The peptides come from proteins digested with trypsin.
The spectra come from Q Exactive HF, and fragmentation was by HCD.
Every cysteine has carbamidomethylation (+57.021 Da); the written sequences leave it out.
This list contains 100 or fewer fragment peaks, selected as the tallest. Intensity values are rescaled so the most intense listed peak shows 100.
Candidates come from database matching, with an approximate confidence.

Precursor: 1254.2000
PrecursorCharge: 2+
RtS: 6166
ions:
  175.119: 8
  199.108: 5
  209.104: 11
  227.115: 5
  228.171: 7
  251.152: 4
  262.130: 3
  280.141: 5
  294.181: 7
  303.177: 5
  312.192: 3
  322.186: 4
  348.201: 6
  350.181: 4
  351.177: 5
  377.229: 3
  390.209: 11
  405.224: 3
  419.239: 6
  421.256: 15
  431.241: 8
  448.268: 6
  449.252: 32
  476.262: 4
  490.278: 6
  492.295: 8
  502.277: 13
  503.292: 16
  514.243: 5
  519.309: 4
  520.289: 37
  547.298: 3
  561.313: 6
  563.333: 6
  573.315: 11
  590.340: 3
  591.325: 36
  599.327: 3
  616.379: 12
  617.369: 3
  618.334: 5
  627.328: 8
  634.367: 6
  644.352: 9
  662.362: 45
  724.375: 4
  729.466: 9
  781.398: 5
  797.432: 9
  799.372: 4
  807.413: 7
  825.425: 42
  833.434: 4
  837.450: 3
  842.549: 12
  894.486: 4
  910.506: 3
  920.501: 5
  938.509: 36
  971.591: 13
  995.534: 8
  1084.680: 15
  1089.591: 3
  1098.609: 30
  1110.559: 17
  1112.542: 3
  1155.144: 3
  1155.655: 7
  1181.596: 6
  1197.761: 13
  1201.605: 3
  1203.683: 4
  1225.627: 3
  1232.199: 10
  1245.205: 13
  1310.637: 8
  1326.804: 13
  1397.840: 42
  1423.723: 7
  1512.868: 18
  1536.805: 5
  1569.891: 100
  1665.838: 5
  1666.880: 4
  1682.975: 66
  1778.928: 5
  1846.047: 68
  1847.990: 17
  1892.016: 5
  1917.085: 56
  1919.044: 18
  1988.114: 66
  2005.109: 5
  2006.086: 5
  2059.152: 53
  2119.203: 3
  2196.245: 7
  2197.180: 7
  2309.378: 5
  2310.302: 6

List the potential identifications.
TPLHAAAYLGDAEIIELLILSGAR
Probability correct: 99%

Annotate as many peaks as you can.
* 175.119 = y1
* 199.108 = b2
* 209.104 = int(HA)
* 251.152 = int(LH)
* 280.141 = int(HAA)
* 294.181 = b3-H2O
* 303.177 = y3
* 312.192 = b3
* 322.186 = int(LHA)
* 348.201 = int(PLH)
* 351.177 = int(HAAA)
* 390.209 = y4
* 419.239 = int(PLHA)
* 421.256 = a4
* 431.241 = b4-H2O
* 449.252 = b4
* 490.278 = int(PLHAA)
* 492.295 = a5
* 502.277 = b5-H2O
* 503.292 = y5
* 520.289 = b5
* 561.313 = int(PLHAAA)
* 563.333 = a6
* 573.315 = b6-H2O
* 591.325 = b6
* 616.379 = y6
* 634.367 = a7
* 644.352 = b7-H2O
* 662.362 = b7
* 729.466 = y7
* 797.432 = a8
* 807.413 = b8-H2O
* 825.425 = b8
* 833.434 = b16²⁺
* 842.549 = y8
* 920.501 = b9-H2O
* 938.509 = b9
* 971.591 = y9
* 995.534 = b10
* 1084.680 = y10
* 1089.591 = y21-H2O²⁺
* 1098.609 = y21²⁺
* 1110.559 = b11
* 1155.144 = y22²⁺
* 1155.655 = y22²⁺+i
* 1181.596 = b12
* 1197.761 = y11
* 1203.683 = y23²⁺
* 1245.205 = prec-H2O²⁺
* 1310.637 = b13
* 1326.804 = y12
* 1397.840 = y13
* 1423.723 = b14
* 1512.868 = y14
* 1536.805 = b15
* 1569.891 = y15
* 1665.838 = b16
* 1682.975 = y16
* 1778.928 = b17
* 1846.047 = y17
* 1892.016 = b18
* 1917.085 = y18
* 1988.114 = y19
* 2005.109 = b19
* 2059.152 = y20

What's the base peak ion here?
At m/z 1569.891: y15, corresponding to the last 15 residues (GDAEIIELLILSGAR), charge 1+.

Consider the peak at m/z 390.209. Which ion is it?
m/z 390.209 is identified as y4, representing the last 4 residues (SGAR), charge 1+.

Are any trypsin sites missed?
None present.

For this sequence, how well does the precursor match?
Since the calculated m/z is 1254.1970, the error works out to +2.4 ppm.